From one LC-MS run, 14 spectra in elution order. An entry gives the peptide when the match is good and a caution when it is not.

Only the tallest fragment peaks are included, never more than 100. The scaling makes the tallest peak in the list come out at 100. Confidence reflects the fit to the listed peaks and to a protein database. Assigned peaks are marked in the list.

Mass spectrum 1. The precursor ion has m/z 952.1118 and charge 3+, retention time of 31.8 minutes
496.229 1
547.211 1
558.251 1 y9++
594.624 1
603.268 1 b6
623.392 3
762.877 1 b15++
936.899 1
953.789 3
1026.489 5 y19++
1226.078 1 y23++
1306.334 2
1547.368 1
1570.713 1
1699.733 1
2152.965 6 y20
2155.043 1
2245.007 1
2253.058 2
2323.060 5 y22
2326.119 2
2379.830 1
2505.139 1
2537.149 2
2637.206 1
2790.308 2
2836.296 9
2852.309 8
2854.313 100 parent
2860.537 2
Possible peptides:
* SQTSQAVTGGHTQIQAGSHTETVEQ[+0.9840]DR (low)
* SQTSQAVTGGHTQ[+0.9840]IQAGSHTETVEQDR (very low)
* SQTSQAVTGGHTQIQAGSHTETVEQDR selected as M+1 (very low)

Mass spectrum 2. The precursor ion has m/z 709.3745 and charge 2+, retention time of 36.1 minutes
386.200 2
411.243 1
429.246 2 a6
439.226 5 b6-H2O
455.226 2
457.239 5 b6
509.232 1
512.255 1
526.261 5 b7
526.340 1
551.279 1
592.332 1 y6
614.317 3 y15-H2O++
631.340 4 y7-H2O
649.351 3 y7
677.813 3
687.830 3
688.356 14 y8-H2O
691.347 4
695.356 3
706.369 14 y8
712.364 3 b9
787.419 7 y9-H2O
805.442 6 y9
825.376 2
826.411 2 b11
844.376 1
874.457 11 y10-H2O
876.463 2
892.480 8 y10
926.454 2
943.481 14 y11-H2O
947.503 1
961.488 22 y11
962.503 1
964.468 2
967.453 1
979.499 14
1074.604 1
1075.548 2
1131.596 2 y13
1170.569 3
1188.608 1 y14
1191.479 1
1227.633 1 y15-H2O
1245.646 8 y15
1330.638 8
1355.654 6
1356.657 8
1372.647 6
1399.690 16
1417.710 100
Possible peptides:
* ATGGGLS[-18.0106]SVGGGSSTIK (moderate)
* ATGGGLSS[-18.0106]VGGGSSTIK (very low)

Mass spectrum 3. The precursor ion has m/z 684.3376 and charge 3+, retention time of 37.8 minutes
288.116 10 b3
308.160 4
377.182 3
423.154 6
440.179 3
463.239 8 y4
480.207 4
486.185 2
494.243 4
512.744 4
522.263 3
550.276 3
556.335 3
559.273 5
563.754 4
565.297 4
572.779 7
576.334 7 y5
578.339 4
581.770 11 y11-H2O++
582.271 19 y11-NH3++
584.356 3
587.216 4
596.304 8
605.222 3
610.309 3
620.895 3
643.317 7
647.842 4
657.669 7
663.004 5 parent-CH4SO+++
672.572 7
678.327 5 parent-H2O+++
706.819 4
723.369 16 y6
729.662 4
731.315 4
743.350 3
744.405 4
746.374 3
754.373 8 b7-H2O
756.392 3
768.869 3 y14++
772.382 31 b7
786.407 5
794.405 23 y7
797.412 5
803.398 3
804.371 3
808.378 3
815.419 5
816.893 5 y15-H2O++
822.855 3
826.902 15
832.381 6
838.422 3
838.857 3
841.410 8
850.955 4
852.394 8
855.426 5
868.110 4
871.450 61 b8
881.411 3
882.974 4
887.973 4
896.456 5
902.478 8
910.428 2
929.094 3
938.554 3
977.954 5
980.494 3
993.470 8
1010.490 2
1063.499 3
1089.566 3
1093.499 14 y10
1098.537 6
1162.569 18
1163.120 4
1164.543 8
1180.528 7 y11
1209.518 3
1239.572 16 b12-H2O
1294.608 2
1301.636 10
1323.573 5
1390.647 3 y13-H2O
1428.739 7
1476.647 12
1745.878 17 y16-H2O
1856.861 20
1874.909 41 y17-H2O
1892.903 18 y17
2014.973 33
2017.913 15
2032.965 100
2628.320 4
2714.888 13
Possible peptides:
* SAELNKEVSTN[-17.0265]TAM[+15.9949]IQTSK (moderate)

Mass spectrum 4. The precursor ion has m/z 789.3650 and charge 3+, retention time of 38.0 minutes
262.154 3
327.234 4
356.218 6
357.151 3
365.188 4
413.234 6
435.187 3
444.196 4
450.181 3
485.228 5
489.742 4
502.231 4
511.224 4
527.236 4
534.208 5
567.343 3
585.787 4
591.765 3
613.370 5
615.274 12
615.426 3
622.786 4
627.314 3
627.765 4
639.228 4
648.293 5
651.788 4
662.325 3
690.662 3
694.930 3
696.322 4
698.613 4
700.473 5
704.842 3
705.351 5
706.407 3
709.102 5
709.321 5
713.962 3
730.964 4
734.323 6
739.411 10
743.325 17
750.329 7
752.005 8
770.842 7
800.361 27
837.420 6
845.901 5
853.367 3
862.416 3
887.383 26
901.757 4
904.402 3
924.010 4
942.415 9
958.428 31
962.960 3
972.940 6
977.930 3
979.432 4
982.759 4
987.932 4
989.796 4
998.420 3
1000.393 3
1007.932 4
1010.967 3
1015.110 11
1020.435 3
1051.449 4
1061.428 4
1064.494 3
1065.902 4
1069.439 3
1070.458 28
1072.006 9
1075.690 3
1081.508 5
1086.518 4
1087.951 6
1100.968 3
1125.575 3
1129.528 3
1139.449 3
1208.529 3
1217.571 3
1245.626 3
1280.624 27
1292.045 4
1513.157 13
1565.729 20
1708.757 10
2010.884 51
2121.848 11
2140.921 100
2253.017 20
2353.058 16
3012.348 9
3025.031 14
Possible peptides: no peptide assigned

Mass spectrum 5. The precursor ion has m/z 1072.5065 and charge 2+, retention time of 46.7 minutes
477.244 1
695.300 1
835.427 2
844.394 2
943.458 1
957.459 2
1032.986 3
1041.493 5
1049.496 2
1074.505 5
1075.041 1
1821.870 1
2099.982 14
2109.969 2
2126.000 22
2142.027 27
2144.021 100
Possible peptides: unidentified

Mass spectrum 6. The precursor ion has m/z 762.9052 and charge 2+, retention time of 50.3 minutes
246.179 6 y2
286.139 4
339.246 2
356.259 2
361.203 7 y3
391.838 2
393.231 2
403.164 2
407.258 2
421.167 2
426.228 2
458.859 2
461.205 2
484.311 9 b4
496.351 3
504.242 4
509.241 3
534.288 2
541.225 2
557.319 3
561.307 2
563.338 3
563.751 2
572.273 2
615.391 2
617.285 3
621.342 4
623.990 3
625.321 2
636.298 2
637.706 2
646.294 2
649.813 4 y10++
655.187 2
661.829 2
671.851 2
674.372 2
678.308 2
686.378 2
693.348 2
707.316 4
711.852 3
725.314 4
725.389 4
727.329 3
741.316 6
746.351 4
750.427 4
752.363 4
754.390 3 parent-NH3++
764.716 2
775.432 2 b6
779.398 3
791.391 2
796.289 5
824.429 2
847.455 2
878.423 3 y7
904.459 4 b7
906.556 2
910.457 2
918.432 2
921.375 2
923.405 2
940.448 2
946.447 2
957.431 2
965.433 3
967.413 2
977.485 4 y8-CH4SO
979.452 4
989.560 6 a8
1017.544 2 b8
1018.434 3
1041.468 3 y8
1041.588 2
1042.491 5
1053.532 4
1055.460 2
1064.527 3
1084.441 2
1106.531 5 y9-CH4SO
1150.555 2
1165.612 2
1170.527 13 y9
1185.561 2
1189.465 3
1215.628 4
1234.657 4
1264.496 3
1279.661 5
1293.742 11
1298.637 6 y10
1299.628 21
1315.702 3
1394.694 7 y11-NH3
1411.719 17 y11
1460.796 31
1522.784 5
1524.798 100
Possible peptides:
* LLKEYQELM[+15.9949]N[+0.9840]VK (very high)
Intensity explained: 21%

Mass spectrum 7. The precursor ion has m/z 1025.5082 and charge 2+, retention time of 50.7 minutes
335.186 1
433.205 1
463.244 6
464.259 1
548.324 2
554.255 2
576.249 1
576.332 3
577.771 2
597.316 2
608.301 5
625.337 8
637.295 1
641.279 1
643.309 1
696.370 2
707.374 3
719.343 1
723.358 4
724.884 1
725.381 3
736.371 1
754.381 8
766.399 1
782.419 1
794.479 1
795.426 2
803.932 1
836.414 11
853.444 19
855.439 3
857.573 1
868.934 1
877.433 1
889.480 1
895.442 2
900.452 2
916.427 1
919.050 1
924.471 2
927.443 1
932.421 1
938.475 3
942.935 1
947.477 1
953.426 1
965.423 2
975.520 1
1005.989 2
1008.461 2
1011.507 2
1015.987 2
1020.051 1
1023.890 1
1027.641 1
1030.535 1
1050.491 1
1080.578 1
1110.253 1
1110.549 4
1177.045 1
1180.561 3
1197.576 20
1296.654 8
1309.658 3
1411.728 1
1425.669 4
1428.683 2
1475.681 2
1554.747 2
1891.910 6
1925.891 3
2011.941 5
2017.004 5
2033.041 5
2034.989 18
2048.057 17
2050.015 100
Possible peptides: no reliable match

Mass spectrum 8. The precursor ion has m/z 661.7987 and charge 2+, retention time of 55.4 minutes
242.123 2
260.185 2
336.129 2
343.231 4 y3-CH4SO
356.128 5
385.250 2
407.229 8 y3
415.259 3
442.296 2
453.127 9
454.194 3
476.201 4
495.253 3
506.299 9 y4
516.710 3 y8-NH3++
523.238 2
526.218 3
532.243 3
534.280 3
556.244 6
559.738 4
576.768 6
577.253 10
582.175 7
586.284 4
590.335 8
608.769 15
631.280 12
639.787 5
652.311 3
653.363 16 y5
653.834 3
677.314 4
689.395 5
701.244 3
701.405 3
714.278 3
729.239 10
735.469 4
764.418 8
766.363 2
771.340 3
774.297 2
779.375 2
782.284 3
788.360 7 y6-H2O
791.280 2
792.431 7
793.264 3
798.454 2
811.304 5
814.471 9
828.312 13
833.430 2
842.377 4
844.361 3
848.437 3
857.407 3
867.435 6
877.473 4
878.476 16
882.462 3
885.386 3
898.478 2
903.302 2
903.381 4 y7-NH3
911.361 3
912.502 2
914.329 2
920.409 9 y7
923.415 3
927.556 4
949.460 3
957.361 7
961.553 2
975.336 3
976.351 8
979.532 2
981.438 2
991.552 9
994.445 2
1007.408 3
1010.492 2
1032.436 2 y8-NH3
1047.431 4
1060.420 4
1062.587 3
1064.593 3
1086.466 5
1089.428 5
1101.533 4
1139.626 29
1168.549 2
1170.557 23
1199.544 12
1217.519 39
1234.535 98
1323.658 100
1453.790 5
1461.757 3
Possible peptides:
* TTAENEFVM[+15.9949]LK plus an aluminium ion in place of three protons (+23.958 Da), site not determined (low)

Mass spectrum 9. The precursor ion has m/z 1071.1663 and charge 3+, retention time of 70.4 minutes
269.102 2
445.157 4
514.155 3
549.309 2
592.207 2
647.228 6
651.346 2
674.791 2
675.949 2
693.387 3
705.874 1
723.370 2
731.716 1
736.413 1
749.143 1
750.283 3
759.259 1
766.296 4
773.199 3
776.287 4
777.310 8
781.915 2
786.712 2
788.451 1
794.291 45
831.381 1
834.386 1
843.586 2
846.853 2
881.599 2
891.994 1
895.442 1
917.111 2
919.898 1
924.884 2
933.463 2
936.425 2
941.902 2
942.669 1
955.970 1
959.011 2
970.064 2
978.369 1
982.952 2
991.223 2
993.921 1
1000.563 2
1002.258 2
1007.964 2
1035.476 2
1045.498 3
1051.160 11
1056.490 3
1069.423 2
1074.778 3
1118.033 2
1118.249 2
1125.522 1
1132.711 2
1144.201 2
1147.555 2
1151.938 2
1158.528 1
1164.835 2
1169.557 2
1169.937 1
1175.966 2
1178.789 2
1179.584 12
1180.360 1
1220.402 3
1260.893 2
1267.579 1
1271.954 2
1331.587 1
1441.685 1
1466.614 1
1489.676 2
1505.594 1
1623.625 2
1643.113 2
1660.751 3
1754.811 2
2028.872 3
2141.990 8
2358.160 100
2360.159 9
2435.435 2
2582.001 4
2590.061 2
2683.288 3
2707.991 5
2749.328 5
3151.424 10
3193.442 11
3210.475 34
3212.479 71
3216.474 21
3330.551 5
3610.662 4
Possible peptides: unidentified

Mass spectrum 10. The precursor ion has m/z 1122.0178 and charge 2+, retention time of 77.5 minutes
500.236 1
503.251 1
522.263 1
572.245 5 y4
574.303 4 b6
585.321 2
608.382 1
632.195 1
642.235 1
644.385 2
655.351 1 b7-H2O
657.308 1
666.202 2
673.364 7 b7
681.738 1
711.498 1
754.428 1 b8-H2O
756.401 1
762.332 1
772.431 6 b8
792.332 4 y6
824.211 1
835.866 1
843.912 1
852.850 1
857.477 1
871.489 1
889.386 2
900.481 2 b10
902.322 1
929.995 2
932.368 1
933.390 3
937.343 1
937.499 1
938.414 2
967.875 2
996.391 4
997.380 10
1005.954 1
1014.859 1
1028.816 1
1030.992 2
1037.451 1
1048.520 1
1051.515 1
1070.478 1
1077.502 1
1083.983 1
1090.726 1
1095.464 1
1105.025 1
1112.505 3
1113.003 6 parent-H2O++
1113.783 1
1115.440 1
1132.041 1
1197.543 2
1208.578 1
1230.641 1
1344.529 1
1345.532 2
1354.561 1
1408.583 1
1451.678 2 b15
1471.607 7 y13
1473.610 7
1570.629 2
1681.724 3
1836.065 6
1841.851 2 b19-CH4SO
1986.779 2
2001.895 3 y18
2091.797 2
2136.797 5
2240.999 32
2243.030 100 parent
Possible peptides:
* VAAQGFVVGAM[+31.9898]TVGMGYSM[+15.9949]YR (very low)
* VAAQGFVVGAMTVGM[+31.9898]GYSM[+15.9949]YR (very low)

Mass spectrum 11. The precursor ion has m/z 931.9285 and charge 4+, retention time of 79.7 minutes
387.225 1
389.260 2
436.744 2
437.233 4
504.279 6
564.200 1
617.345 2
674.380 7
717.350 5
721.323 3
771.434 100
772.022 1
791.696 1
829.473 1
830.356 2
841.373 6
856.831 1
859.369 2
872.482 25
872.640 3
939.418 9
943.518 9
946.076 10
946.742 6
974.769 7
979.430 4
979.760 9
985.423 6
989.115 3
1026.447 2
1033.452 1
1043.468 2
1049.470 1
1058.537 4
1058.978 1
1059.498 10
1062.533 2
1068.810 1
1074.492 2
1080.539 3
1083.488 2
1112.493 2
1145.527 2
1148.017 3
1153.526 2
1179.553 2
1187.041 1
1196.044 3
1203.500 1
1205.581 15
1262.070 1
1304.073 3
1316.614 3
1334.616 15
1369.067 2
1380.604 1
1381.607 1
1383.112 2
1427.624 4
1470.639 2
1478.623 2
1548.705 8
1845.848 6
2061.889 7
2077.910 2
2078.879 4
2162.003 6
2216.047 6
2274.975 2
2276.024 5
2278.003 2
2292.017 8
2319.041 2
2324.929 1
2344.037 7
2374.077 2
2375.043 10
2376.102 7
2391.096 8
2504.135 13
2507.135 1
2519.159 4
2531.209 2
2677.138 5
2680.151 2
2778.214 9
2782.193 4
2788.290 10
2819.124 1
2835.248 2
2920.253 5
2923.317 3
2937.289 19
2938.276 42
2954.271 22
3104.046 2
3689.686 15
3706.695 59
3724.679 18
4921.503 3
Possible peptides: unknown

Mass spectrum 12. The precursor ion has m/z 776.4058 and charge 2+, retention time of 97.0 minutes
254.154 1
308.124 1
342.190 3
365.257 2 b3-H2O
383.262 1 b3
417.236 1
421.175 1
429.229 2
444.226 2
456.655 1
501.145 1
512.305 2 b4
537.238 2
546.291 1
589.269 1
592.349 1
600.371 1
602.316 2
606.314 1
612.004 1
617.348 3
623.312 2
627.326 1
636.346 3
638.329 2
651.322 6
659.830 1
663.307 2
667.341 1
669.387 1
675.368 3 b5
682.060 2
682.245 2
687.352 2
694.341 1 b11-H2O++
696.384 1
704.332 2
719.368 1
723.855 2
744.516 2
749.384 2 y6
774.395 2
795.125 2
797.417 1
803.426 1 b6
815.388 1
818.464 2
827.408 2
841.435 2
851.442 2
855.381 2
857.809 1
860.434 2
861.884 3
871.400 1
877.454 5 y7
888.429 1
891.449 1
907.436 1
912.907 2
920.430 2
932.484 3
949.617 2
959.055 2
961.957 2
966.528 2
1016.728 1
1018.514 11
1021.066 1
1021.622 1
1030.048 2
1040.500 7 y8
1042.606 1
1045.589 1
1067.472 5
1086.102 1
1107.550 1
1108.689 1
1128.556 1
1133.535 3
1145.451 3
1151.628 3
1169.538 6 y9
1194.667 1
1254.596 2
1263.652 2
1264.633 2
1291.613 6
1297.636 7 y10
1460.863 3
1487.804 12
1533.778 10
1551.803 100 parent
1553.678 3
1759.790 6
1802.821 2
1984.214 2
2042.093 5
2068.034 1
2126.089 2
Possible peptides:
* [+27.9949]-LLKEYQELM[+15.9949]NVK (very low)

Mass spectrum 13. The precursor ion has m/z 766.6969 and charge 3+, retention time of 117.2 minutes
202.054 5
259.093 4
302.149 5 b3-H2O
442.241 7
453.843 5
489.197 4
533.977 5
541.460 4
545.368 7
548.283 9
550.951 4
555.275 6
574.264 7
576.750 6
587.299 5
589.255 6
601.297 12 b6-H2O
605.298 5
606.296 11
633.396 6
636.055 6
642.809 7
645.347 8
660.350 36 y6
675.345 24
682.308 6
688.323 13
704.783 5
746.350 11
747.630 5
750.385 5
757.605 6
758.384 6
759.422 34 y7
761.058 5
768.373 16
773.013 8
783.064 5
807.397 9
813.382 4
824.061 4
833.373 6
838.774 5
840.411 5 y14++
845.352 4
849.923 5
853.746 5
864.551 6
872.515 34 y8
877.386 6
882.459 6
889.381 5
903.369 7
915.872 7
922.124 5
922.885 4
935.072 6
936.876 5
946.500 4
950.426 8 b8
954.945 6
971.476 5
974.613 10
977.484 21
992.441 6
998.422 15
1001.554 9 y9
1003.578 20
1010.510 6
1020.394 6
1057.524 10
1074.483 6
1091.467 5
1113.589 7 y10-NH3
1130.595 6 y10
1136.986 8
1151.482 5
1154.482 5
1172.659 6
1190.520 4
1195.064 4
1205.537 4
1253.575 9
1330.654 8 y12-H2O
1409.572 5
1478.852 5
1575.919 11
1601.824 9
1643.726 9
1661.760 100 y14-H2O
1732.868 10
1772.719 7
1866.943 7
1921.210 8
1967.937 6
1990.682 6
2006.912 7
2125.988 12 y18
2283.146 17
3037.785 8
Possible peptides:
* ATFLDAW[+15.9949]EAM[+15.9949]EELVDEGLVK (low)

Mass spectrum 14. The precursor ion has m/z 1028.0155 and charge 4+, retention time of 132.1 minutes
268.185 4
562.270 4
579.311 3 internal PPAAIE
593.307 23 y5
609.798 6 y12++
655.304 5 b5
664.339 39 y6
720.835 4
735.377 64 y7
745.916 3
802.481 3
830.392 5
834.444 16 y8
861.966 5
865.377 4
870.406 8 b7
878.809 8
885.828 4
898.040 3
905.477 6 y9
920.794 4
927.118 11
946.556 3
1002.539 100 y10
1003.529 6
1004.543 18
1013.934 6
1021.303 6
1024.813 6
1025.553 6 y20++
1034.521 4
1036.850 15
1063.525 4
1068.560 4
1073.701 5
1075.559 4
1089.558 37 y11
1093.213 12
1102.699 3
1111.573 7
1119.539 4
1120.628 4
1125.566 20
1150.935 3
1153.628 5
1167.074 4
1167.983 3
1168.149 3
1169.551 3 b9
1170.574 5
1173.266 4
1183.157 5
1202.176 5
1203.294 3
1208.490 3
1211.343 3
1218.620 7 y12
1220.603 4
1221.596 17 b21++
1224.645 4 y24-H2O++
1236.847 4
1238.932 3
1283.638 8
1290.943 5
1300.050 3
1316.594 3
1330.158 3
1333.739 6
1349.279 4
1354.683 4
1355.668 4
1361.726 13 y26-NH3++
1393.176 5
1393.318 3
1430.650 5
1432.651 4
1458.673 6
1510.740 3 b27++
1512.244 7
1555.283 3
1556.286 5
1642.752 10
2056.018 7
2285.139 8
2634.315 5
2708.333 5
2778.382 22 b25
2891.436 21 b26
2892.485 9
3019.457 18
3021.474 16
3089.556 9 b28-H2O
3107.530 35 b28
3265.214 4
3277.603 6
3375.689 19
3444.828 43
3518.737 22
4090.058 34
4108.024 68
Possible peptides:
* LPEEWSQWLGGSSWPGYVRP[+15.9949]LPPAAIESPAVAAPAYSR (very low)
* LPEEWSQWLGGSSWP[+15.9949]GYVRPLPPAAIESPAVAAPAYSR (very low)

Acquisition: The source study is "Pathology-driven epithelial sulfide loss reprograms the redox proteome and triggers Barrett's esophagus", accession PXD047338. Species of origin: Homo sapiens. Conditions of this sample: material: esophageal biopsy. The sample was digested using trypsin. The instrument was timsTOF Pro 2.